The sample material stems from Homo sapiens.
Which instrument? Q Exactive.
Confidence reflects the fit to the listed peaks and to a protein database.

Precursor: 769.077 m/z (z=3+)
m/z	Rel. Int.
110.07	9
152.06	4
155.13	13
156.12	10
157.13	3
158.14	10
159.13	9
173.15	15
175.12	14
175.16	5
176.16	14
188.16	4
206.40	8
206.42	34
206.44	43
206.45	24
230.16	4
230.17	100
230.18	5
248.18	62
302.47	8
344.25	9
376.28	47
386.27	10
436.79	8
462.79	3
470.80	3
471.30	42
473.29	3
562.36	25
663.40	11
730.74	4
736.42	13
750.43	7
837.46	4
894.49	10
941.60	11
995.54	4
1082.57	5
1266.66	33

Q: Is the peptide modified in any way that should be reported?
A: Yes, this peptide has a TMT 6/10/11-plex tag on the N-terminus, a TMT 6/10/11-plex tag on K2, phosphorylation on S4 and a TMT 6/10/11-plex tag on K14.

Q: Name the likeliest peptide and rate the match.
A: {"[+229.1629]-RK[+229.1629]ES[+79.9663]PSSTGSSTWK[+229.1629]": "99%"}

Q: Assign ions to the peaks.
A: 230.17 is tag ion, 376.28 is y1, 386.27 is b1, 436.79 is b3^2, 471.30 is b4-H3PO4^2, 562.36 is y2, 663.40 is y3, 736.42 is parent-H3PO4^3, 750.43 is y4, 837.46 is y5, 894.49 is y6, 941.60 is b4-H3PO4, 995.54 is y7, 1082.57 is y8, 1266.66 is y10

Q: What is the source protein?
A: CRACD-like protein (CRACDL, Q6NV74), residues 42 to 55.

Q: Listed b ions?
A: b1 and b3.